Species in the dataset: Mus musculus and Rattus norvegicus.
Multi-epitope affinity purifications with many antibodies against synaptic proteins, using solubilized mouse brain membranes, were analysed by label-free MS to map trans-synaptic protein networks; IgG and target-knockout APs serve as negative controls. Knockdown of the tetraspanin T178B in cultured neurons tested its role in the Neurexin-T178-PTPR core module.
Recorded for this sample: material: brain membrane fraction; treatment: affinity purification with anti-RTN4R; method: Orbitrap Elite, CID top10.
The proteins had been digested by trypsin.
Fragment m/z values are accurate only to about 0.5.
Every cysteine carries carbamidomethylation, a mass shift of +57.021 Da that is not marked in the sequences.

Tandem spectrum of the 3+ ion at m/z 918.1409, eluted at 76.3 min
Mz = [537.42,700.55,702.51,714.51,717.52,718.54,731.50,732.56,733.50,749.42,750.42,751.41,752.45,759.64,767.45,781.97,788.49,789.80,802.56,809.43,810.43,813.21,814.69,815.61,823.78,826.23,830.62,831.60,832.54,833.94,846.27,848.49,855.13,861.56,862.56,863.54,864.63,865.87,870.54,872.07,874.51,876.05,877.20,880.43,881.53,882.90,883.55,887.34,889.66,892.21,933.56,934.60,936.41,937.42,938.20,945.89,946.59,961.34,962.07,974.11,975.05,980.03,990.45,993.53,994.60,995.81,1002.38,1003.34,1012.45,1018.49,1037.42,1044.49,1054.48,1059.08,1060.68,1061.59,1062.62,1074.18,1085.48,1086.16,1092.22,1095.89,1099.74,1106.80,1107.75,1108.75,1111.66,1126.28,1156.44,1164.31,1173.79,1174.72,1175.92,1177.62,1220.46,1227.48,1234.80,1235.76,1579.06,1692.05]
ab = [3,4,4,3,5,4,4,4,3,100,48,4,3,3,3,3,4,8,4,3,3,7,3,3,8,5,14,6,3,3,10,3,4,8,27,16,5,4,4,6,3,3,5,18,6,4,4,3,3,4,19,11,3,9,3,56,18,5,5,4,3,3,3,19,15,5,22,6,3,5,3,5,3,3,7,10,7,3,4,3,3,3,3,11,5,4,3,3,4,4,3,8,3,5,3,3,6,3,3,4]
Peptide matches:
  GLAALQYLYLQDNN(deam)LQALPDNTFR (0.50)
  GLAALQYLYLQDN(deam)NLQALPDNTFR (0.30)
  GLAALQYLYLQ(deam)DNNLQALPDNTFR (0.10)
  another sequence or form (0.10)
Labelled peaks, assuming the first:
* 702.51 = y_12^2
* 717.52 = b_7
* 749.42 = y_6
* 750.42 = y_6+i
* 830.62 = b_8
* 831.60 = b_8+i
* 846.27 = b_15^2
* 862.56 = y_7
* 863.54 = y_7+i
* 880.43 = y_15^2
* 933.56 = y_8
* 934.60 = y_8+i
* 937.42 = b_17-18^2 or b_17-17^2
* 945.89 = b_17^2
* 962.07 = y_16^2
* 993.53 = b_9
* 994.60 = b_9+i
* 1002.38 = b_18^2
* 1061.59 = y_9
* 1062.62 = y_9+i
* 1106.80 = b_10
* 1107.75 = b_10+i
* 1174.72 = y_10
* 1175.92 = y_10+i
* 1234.80 = b_11
* 1235.76 = b_11+i
* 1692.05 = b_15